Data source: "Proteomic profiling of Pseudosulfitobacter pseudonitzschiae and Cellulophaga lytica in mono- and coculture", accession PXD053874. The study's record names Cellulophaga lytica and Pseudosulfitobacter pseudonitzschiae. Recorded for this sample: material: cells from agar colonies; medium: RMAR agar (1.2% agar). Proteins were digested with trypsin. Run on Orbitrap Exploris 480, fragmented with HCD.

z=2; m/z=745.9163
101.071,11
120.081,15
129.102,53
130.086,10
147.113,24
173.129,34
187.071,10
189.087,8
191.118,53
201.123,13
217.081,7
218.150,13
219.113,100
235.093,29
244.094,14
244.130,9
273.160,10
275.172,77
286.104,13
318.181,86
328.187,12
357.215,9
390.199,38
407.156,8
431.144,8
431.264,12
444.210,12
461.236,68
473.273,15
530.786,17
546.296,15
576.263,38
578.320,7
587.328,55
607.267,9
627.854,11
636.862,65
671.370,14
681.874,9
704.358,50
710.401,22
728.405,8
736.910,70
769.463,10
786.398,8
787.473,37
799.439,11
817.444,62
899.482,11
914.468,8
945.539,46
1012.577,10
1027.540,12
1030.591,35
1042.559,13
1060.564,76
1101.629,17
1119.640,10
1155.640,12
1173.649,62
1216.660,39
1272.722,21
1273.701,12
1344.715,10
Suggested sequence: AFVLDKLKDAN(+0.98)GAK
Est. probability: 99%
Mods: deamidation on N11
Molecular formula: C67H111N17O21
Monoisotopic mass: 1489.8140 Da
Precursor mass error: +2.7 ppm
Matched intensity: 86%
Backbone bonds with an ion: 13 of 13
Source protein: Glyceraldehyde-3-phosphate dehydrogenase, type I (Celly_0009, F0REQ2)
Location: 112-125
Taxon: Cellulophaga lytica
Stretches of unproven order: none
Fragment annotation: 219.113 (b(2)); 318.181 (b(3)); 275.172 (y(3)); 1060.564 (y(10)); 736.910 (precursor-H2O 2+); 461.236 (y(5)); 636.862 (y(12) 2+); 817.444 (y(8)); 1173.649 (y(11)); 587.328 (y(11) 2+); 129.102 (y(1)-H2O); 191.118 (a(2)); 704.358 (y(7)); 945.539 (y(9)); 1216.660 (b(11)); 390.199 (y(4)); 576.263 (y(6)); 787.473 (b(7)); 1030.591 (b(9)); 147.113 (y(1)); 710.401 (y(13) 2+); 1272.722 (y(12)); 530.786 (y(10) 2+); 1101.629 (b(10)); 546.296 (b(5)); 120.081 (immonium F); 473.273 (y(9) 2+); 244.094 (int(AN(+0.98)G)); 218.150 (y(2)); 201.123 (y(2)-NH3); 1042.559 (y(10)-H2O); 444.210 (y(5)-NH3); 1155.640 (y(11)-H2O); 431.264 (b(4)); 328.187 (int(VLD)); 627.854 (y(12)-H2O 2+); 799.439 (y(8)-H2O); 130.086 (y(1)-NH3); 769.463 (b(7)-H2O); 1012.577 (b(9)-H2O); 1344.715 (b(13)); 187.071 (int(DA)); 244.130 (int(DK)); 357.215 (int(LDK)); 578.320 (y(11)-H2O 2+)